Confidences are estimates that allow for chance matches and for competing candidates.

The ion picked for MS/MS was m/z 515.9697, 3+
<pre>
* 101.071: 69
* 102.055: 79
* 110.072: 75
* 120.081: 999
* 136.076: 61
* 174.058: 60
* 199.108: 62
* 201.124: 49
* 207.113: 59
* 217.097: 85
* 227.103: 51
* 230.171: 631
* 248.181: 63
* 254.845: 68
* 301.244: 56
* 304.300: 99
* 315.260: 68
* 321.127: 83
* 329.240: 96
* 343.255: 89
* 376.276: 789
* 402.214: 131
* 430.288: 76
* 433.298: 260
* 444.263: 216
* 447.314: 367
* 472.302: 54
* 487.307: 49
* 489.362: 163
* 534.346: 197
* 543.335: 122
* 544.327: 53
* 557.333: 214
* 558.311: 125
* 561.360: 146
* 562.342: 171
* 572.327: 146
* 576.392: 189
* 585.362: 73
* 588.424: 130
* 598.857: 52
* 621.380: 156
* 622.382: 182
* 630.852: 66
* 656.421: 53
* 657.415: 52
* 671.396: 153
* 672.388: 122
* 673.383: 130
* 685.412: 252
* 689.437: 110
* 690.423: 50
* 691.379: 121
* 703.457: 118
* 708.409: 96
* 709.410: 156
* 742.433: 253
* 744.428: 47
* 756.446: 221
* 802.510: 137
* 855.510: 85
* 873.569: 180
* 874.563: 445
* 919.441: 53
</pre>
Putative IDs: {"(tmt)-EVNLAVEN(deam)AK(tmt)": 0.98}
Mods: a TMT 6/10/11-plex tag on the N-terminus, deamidation on N8 and a TMT 6/10/11-plex tag on K10; Calculated mass: 1544.8816 Da; Precursor mass error: +3.7 ppm; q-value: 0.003; Species: Rattus norvegicus; Order not fixed by the main ion series: E1-N3
Explained peaks:
102.055,immonium E
230.171,whole tag
376.276,y1
430.288,a2
447.314,y2
544.327,a3
562.342,y3
572.327,b3
657.415,a4
673.383,y4-H2O
685.412,b4
691.379,y4
756.446,b5
855.510,b6

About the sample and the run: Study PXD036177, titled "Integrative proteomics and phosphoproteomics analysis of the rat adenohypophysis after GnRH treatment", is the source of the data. Origin (species): Rattus norvegicus. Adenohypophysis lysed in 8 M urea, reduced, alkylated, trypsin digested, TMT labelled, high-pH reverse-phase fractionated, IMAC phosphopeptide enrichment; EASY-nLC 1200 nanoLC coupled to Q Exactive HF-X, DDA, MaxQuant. Recorded for this sample: material: adenohypophysis; multiplexed conditions: negative control and GnRH (gonadorelin) treated. Enzyme: trypsin. Ion dissociation was performed by HCD.